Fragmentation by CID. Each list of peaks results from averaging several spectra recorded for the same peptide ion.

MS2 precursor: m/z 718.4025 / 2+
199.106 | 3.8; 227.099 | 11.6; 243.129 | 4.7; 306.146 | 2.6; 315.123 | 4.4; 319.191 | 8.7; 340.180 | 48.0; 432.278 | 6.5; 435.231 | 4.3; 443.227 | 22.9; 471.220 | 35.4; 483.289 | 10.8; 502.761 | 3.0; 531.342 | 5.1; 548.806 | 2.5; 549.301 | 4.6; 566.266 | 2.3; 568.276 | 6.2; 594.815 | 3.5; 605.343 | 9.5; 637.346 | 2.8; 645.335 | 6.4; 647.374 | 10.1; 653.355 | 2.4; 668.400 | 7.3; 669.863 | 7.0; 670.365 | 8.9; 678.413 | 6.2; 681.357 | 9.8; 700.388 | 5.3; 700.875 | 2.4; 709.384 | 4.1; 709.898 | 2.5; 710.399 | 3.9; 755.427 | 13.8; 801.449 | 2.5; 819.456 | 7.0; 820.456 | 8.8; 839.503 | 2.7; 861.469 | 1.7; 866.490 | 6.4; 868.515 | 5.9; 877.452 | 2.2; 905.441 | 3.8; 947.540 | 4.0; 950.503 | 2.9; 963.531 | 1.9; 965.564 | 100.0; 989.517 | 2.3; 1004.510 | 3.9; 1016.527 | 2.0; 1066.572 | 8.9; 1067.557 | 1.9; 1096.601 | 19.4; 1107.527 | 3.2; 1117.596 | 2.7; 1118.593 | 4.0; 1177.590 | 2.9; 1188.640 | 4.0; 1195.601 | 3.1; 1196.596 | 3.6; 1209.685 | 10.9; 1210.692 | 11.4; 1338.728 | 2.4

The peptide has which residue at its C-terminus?
Lysine, i.e. K.

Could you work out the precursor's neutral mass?
By the relation M = (m/z − 1.00728) × 2, M is 1434.790 Da.

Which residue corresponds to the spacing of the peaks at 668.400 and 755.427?
For a gap of 87.027, the match is serine (S), with residue mass 87.032.

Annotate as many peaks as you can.
- 319.191: y3
- 432.278: y4
- 531.342: y5
- 668.400: y6
- 755.427: y7
- 868.515: y8
- 965.564: y9
- 483.289: y9²⁺
- 1096.601: y10
- 548.806: y10²⁺
- 1209.685: y11
- 605.343: y11²⁺
- 1338.728: y12
- 669.863: y12²⁺
- 227.099: b2
- 340.180: b3
- 471.220: b4
- 568.276: b5
- 681.357: b6
- 905.441: b8
- 1004.510: b9
- 502.761: b9²⁺
- 1117.596: b10
- 1188.640: b11
- 594.815: b11²⁺
- 645.335: b12²⁺
- 947.540: y9-H2O
- 199.106: a2
- 443.227: a4
- 653.355: a6
- 877.452: a8
- 709.384: prec-H2O²⁺
- 243.129: int EL
- 435.231: int PLSH
- 647.374: int PLSHVL
- 670.365: y12²⁺ isotope
- 1210.692: y11 isotope

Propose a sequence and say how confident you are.
PELMPLSHVLATK (99%)